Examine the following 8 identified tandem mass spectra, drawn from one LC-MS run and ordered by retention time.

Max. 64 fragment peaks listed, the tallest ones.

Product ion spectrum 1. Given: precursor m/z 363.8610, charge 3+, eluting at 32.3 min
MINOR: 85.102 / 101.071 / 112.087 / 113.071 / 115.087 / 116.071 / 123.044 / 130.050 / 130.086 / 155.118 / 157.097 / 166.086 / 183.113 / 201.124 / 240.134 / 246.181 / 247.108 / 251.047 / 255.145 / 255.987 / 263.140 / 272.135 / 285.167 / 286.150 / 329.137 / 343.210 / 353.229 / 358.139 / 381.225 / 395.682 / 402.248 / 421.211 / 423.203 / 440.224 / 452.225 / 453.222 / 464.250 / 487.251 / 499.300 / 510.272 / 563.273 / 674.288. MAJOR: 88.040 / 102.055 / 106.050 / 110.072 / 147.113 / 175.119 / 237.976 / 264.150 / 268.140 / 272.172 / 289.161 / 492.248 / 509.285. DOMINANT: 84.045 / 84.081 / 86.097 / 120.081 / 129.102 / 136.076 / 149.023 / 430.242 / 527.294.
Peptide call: KYEAAPSAPR (99%)
Monoisotopic mass: 1088.5615 Da
Mass error: -0.3 ppm
Share of listed intensity explained: 41%
Order taken from the database: K1-E3
Peak labels: 175.119: y1 | 272.172: y2 | 343.210: y3 | 430.242: y4 | 527.294: y5 | 264.150: y5 2+ | 421.211: b3 | 492.248: b4 | 255.145: y2-NH3 | 509.285: y5-H2O | 510.272: y5-NH3 | 464.250: a4 | 240.134: internal AAP | 84.045: E-H2O immonium | 84.081: K-NH3 immonium | 102.055: E immonium | 112.087: R-NH3 immonium | 136.076: Y immonium

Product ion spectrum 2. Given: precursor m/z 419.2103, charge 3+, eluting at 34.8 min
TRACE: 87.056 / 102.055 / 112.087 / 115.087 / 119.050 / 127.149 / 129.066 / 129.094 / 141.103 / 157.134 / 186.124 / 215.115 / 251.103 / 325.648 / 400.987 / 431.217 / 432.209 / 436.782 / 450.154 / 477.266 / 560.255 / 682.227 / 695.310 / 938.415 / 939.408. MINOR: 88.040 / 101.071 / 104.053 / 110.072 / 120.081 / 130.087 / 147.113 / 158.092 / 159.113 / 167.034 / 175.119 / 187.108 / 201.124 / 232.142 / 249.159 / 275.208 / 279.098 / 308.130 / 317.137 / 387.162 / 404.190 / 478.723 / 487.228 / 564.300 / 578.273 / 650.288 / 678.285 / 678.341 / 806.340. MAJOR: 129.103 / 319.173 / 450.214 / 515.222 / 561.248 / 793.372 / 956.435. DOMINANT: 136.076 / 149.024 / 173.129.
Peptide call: VSIYDNSSDKK (99%)
Monoisotopic mass: 1254.6092 Da
Mass error: -0.1 ppm
Share of listed intensity explained: 36%
Order taken from the database: V1-S2, S8-D9
Peak labels: 147.113: y1 | 275.208: y2 | 477.266: y4 | 564.300: y5 | 678.341: y6 | 793.372: y7 | 956.435: y8 | 478.723: y8 2+ | 187.108: b2 | 578.273: b5 | 129.103: y1-H2O | 130.087: y1-NH3 | 938.415: y8-H2O | 939.408: y8-NH3 | 159.113: a2 | 87.056: N immonium | 88.040: D immonium | 136.076: Y immonium

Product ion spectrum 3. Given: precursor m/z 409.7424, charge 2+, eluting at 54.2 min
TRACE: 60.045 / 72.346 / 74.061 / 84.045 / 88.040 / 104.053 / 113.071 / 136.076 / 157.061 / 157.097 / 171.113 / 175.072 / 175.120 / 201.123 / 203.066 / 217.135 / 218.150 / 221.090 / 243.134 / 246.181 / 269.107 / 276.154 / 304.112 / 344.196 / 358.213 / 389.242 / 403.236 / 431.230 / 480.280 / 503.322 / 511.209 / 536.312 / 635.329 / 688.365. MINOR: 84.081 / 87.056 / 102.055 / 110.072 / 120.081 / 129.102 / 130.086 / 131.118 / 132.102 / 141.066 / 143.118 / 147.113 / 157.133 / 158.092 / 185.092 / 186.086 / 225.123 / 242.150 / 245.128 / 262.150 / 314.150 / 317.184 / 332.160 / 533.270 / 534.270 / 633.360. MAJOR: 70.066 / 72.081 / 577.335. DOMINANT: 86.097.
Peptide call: IQPSFVK (85%)
Monoisotopic mass: 817.4698 Da
Mass error: +0.6 ppm
Share of listed intensity explained: 58%
Order taken from the database: I1-Q2, S4-F5
Peak labels: 147.113: y1 | 246.181: y2 | 480.280: y4 | 577.335: y5 | 242.150: b2 | 129.102: y1-H2O | 130.086: y1-NH3 | 688.365: y6-NH3 | 344.196: y6-H2O 2+ | 225.123: b2-NH3 | 157.097: internal PS-CO | 185.092: internal PS | 314.150: internal PSF-H2O | 332.160: internal PSF | 431.230: internal PSFV | 60.045: S immonium | 70.066: P immonium | 72.081: V immonium | 84.045: Q-NH3 immonium | 84.081: K-NH3 immonium | 86.097: L/I immonium | 120.081: F immonium

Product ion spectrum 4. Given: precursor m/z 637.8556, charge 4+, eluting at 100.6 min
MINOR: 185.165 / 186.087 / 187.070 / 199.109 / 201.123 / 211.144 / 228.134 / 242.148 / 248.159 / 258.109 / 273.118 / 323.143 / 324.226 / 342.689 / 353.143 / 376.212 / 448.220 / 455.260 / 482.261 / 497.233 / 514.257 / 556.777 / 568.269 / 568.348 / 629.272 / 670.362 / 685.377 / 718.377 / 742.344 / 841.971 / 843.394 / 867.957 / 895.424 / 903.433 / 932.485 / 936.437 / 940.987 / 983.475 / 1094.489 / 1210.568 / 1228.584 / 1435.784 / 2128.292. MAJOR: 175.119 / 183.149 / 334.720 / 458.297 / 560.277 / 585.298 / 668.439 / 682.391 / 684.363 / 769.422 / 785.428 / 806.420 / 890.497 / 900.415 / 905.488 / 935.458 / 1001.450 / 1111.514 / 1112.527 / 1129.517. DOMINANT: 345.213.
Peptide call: KPAASINSPLSTREELGEPIIPTK (90%)
Monoisotopic mass: 2547.3908 Da
Mass error: +1.0 ppm
Share of listed intensity explained: 41%
Order taken from the database: K1-S5, S11-E18, P19-I20, T23-K24
Peak labels: 248.159: y2 | 345.213: y3 | 458.297: y4 | 668.439: y6 | 334.720: y6 2+ | 785.428: y14 2+ | 841.971: y15 2+ | 890.497: y16 2+ | 455.260: b5 | 228.134: b5 2+ | 568.348: b6 | 682.391: b7 | 769.422: b8 | 940.987: b18 2+ | 376.212: b8-H2O 2+ | 718.377: b14-NH3 2+ | 867.957: b17-NH3 2+ | 932.485: b18-NH3 2+ | 324.226: internal PII | 684.363: internal PLSTRE

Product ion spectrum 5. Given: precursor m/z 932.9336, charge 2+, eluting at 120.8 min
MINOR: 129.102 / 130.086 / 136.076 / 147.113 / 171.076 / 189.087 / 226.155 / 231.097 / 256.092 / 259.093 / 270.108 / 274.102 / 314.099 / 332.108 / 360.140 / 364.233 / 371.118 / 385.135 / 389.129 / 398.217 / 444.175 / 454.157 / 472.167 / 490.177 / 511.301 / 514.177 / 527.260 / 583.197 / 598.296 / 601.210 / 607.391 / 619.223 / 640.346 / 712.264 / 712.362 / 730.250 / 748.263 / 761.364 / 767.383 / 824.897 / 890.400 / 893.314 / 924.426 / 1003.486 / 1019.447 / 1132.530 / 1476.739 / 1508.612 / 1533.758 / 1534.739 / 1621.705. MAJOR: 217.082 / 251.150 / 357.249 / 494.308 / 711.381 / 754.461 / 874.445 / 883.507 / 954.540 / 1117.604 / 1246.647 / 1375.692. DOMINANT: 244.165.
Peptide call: TDDGTEEYAEFLHLPK (99%)
Monoisotopic mass: 1863.8527 Da
Mass error: -0.0 ppm
Share of listed intensity explained: 77%
Order taken from the database: T1-D2
Peak labels: 147.113: y1 | 244.165: y2 | 357.249: y3 | 494.308: y4 | 607.391: y5 | 754.461: y6 | 883.507: y7 | 954.540: y8 | 1117.604: y9 | 1246.647: y10 | 1375.692: y11 | 1476.739: y12 | 1533.758: y13 | 767.383: y13 2+ | 824.897: y14 2+ | 217.082: b2 | 332.108: b3 | 389.129: b4 | 490.177: b5 | 619.223: b6 | 748.263: b7 | 1508.612: b13 | 1621.705: b14 | 129.102: y1-H2O | 130.086: y1-NH3 | 226.155: y2-H2O | 314.099: b3-H2O | 371.118: b4-H2O | 472.167: b5-H2O | 601.210: b6-H2O | 730.250: b7-H2O | 893.314: b8-H2O | 189.087: a2 | 924.426: prec-NH3 2+ | 231.097: internal TE | 251.150: internal LH | 256.092: internal DGT-H2O | 259.093: internal EE | 274.102: internal DGT | 360.140: internal TEE | 364.233: internal LHL | 398.217: internal FLH | 511.301: internal FLHL | 527.260: internal EFLH | 136.076: Y immonium

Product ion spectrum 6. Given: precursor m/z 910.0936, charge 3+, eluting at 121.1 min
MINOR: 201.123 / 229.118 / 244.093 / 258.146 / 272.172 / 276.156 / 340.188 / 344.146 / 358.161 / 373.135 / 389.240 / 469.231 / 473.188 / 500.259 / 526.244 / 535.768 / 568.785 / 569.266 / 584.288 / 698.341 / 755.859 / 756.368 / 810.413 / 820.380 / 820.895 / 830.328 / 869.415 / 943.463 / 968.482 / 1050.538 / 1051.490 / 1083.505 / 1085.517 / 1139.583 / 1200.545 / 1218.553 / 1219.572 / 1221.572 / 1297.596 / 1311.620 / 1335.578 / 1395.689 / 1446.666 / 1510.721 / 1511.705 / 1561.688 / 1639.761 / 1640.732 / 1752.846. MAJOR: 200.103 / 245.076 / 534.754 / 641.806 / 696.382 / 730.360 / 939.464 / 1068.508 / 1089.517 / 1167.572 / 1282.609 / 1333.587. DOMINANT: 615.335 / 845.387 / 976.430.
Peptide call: AQGSRPVNEEVDLDELMDDPELEK (99%)
Monoisotopic mass: 2727.2545 Da
Mass error: +1.6 ppm
Share of listed intensity explained: 84%
Source protein: Thioredoxin domain-containing protein PLP3B (PLP3B, Q8LCV1)
Order taken from the database: A1-Q2, G3-R5, P6-V7, P20-E21, E23-K24
Peak labels: 276.156: y2 | 389.240: y3 | 615.335: y5 | 730.360: y6 | 845.387: y7 | 976.430: y8 | 1089.517: y9 | 1218.553: y10 | 1333.587: y11 | 1446.666: y12 | 1561.688: y13 | 200.103: b2 | 500.259: b5 | 696.382: b7 | 810.413: b8 | 939.464: b9 | 1068.508: b10 | 534.754: b10 2+ | 1167.572: b11 | 584.288: b11 2+ | 1282.609: b12 | 641.806: b12 2+ | 1395.689: b13 | 698.341: b13 2+ | 1510.721: b14 | 755.859: b14 2+ | 1639.761: b15 | 820.380: b15 2+ | 1752.846: b16 | 258.146: y2-H2O | 1200.545: y10-H2O | 1051.490: b10-NH3 | 526.244: b10-NH3 2+ | 1139.583: a11 | 201.123: internal EV-CO | 229.118: internal EV | 244.093: internal NE | 245.076: internal DE | 340.188: internal PEL | 344.146: internal EVD | 358.161: internal EEV | 373.135: internal NEE | 469.231: internal PELE | 473.188: internal EEVD | 756.368: b14 2+ isotope

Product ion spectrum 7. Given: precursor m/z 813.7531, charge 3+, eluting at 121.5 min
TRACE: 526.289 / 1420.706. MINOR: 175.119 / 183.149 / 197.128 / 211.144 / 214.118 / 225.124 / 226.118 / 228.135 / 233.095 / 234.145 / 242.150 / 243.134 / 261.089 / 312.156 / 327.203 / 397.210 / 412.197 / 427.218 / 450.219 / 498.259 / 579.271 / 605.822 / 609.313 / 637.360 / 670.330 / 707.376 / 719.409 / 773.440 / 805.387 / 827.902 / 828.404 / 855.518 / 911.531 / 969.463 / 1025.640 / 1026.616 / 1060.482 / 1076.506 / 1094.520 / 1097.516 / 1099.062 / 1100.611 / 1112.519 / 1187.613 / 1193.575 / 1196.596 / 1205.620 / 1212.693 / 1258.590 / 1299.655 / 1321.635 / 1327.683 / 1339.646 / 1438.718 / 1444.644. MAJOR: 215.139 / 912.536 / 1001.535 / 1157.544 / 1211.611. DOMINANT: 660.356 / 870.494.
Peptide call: EISSSDIGHSVVQVMPLPITDSK (90%)
Monoisotopic mass: 2438.2363 Da
Mass error: +0.5 ppm
Share of listed intensity explained: 54%
Order taken from the database: E1-I2, S3-V11, V12-Q13, P18-I19, T20-D21, S22-K23
Peak labels: 234.145: y2 | 450.219: y4 | 660.356: y6 | 773.440: y7 | 870.494: y8 | 1001.535: y9 | 1100.611: y10 | 1099.062: y21 2+ | 243.134: b2 | 1112.519: b11 | 1339.646: b13 | 670.330: b13 2+ | 1438.718: b14 | 225.124: b2-H2O | 312.156: b3-H2O | 1094.520: b11-H2O | 1193.575: b12-H2O | 1321.635: b13-H2O | 1420.706: b14-H2O | 215.139: a2 | 183.149: internal PL-CO | 211.144: internal PL | 228.135: internal VQ | 327.203: internal VVQ | 427.218: internal PITD | 637.360: internal PLPITD

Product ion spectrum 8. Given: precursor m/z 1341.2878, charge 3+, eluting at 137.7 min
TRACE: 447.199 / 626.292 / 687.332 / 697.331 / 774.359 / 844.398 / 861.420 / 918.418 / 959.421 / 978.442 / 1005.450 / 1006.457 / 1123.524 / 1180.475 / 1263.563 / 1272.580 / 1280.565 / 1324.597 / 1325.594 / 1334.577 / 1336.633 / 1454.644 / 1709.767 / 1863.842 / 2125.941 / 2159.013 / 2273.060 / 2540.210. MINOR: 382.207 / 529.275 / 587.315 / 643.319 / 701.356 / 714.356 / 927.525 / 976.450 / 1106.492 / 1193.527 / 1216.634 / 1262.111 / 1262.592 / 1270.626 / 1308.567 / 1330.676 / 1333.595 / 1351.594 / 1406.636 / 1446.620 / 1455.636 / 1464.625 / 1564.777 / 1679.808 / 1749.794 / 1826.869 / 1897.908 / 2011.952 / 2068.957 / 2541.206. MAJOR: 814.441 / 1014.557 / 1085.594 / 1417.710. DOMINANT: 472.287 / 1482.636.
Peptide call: SSKPESASGSSTSSAMPGLNFNAFDFSNMASILNDPSIR (99%)
Monoisotopic mass: 4020.8470 Da
Mass error: -1.3 ppm
Share of listed intensity explained: 85%
Order taken from the database: S1-A7, G9-S10, P17-L19, P36-R39
Peak labels: 472.287: y4 | 587.315: y5 | 701.356: y6 | 814.441: y7 | 927.525: y8 | 1014.557: y9 | 1085.594: y10 | 1216.634: y11 | 1330.676: y12 | 1417.710: y13 | 1564.777: y14 | 1679.808: y15 | 1826.869: y16 | 1897.908: y17 | 2011.952: y18 | 2159.013: y19 | 2273.060: y20 | 2540.210: y23 | 1270.626: y23 2+ | 687.332: b7 | 774.359: b8 | 918.418: b10 | 1005.450: b11 | 1106.492: b12 | 1193.527: b13 | 1280.565: b14 | 1351.594: b15 | 1482.636: b16 | 1749.794: b19 | 1863.842: b20 | 1262.111: y23-NH3 2+ | 382.207: b4-H2O | 1333.595: b15-H2O | 1334.577: b15-NH3 | 1464.625: b16-H2O | 1709.767: b34-NH3 2+ | 1454.644: a16 | 447.199: internal NFNA | 529.275: internal PGLNF | 643.319: internal PGLNFN | 1006.457: b11 isotope | 1455.636: a16 isotope | 2541.206: y23 isotope

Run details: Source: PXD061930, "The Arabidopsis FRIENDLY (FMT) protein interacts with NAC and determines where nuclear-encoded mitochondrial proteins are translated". Origin (species): Arabidopsis thaliana. Sample conditions: material: seedlings; time: 8 days growth, 6 h biotin labelling; medium: liquid medium; extract: streptavidin-purified biotinylated proteins, on-bead trypsin digest. The digestion used trypsin. The mass spectrometer was Q Exactive Plus.